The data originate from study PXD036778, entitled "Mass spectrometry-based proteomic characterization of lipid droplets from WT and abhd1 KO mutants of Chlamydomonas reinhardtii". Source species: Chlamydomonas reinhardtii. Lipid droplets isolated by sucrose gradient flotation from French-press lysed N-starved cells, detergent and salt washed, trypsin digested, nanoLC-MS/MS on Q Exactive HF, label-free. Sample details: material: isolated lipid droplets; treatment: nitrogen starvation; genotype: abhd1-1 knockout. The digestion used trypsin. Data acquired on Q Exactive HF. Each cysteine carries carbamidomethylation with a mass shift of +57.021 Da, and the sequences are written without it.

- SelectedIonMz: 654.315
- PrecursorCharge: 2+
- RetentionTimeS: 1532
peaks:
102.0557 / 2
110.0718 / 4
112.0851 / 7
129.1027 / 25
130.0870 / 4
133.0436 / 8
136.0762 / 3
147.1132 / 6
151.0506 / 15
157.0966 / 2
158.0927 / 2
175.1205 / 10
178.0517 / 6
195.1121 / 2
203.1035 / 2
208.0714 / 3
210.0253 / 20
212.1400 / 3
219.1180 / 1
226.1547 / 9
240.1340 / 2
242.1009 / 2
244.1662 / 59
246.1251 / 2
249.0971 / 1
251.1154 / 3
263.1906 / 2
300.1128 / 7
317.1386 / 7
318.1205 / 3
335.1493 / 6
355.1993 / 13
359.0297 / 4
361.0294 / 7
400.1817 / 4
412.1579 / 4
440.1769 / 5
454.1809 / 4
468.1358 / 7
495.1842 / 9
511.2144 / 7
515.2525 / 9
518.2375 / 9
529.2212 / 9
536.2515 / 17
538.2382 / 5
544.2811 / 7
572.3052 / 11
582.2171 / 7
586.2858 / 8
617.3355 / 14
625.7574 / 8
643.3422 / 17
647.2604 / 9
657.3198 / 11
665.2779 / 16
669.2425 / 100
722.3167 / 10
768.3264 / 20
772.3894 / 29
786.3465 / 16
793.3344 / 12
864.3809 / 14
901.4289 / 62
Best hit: unknown
Measured neutral mass: 1306.615 Da